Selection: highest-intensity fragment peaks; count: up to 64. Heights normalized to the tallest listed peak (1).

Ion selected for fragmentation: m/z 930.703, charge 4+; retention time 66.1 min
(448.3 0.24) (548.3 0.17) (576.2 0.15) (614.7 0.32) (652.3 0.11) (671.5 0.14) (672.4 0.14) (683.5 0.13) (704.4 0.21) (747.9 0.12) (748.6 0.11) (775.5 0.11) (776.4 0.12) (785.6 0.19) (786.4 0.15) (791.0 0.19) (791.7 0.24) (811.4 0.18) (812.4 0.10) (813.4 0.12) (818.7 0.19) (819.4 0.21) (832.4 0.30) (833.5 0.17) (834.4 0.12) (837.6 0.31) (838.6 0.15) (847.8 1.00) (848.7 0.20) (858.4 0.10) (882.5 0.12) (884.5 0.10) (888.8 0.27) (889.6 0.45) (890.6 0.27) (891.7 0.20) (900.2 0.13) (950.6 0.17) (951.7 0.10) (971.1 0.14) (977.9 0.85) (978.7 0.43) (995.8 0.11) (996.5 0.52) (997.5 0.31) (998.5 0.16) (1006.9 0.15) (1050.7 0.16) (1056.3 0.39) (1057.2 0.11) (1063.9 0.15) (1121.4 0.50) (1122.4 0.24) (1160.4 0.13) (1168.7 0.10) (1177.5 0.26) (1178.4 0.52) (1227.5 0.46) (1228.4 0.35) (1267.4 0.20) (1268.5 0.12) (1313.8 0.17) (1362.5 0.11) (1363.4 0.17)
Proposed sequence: (+304.21)-SALQAIGVEAHQAIM(+15.99)IGDDIVGDVGGAQQC(+57.02)GM(+31.99)R, probability 0.85
Elemental formula: C146[13C]7H255N46[15N]O54S3
Monoisotopic mass: 3718.8020 Da
Matched intensity: 38%
Observed mass: 3718.783 Da
Residues the ladder does not order: S1-L3, I6-A13, M15-I16, G17-D18, G22-V24, Q28-R33
Assignments: 548.3: y10²⁺ or a3; 576.2: b3; 704.4: b4; 775.5: b5; 791.0: b13²⁺; 811.4: y6; 812.4: y6 isotope; 847.8: b14²⁺; 882.5: y7; 977.9: b16²⁺; 996.5: y9; 997.5: y9 isotope; 1063.9: b18²⁺; 1121.4: b19²⁺; 1177.5: b20²⁺; 1227.5: b21²⁺; 1267.4: y12; 1268.5: y12 isotope

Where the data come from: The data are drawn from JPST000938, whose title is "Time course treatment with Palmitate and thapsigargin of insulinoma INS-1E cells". Organism of origin: Rattus rattus. Sample details: material: INS-1E insulinoma cells; strain: INS-1E. The peptides result from digestion with trypsin. Instrument: LTQ Orbitrap Velos, CID. Fragment tolerance: 0.5 m/z.